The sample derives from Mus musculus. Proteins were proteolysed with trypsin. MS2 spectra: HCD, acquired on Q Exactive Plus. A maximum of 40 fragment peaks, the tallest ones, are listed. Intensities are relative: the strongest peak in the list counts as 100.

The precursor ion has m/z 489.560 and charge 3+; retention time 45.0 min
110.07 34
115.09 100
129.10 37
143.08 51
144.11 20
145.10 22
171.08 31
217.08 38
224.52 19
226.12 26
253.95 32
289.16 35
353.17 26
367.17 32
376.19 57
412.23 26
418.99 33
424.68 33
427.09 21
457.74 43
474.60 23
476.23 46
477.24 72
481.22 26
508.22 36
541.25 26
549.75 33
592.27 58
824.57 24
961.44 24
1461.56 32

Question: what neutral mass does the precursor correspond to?
1465.658 Da, i.e. (m/z − 1.00728) × 3.

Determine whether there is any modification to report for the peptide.
No, there is none to report.

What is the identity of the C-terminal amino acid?
R, arginine.

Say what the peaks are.
immonium H (110.07), a2 (115.09), b2 (143.08), int DT (217.08), int PQ (226.12), y3 (289.16), y4 (376.19), y5 (477.24), y10++ (481.22), int PEHSG (508.22), y11++ (549.75), y6 (592.27), y10 (961.44)

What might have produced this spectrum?
AAPEHSGPQDTSGGR
How sure: near certain, 99%
Other possibilities: none in contention

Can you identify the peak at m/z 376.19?
Peak m/z 376.19 -> y4: the last 4 residues (SGGR), charge 1+.

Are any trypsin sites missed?
It has none.